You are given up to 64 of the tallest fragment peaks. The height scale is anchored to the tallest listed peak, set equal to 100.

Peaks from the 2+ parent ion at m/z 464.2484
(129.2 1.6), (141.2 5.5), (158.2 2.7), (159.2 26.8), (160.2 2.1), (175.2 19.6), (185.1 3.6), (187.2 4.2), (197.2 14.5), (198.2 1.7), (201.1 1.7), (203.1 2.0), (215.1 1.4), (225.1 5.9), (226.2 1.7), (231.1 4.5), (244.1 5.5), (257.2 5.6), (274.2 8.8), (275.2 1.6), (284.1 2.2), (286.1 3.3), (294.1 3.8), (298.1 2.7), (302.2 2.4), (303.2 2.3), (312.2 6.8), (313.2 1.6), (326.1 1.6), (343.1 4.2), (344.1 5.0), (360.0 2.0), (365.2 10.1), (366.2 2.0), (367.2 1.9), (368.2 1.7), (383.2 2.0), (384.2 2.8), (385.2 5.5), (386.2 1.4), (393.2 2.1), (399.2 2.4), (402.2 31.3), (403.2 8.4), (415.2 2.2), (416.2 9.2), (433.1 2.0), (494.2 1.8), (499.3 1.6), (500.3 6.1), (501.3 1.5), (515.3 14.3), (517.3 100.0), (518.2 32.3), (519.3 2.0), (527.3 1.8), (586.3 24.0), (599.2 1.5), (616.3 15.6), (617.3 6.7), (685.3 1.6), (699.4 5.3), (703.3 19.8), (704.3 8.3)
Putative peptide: (pyro)-QLSVDQVR (99%)
Modified residues: cyclisation to pyroglutamate on the N-terminus
Elemental formula: C39H66N12O14
Monoisotopic mass: 926.4821 Da
Bonds covered: 6 of 7
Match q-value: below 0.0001
From protein: Uncharacterized protein (Tery_4593, Q10W05)
Location: 54-61
Order taken from the database: Q1-L2
Peaks accounted for: 158.2 (y1-NH3), 175.2 (y1), 197.2 (a2), 225.1 (b2), 257.2 (y2-NH3), 274.2 (y2), 284.1 (a3), 294.1 (b3-H2O), 312.2 (b3), 384.2 (y3-H2O), 385.2 (y3-NH3), 386.2 (y3-NH3 isotope), 393.2 (b4-H2O), 402.2 (y3), 403.2 (y3 isotope), 500.3 (y4-NH3), 501.3 (y4-NH3 isotope), 517.3 (y4), 518.2 (y4 isotope), 616.3 (y5), 617.3 (y5 isotope), 703.3 (y6), 704.3 (y6 isotope)

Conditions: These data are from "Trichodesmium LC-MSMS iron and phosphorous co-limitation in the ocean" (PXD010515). The material is from Trichodesmium erythraeum IMS101. Protein digestion was performed with trypsin. The instrument used was Orbitrap Fusion. MS2 resolution: low (0.5 m/z tolerance).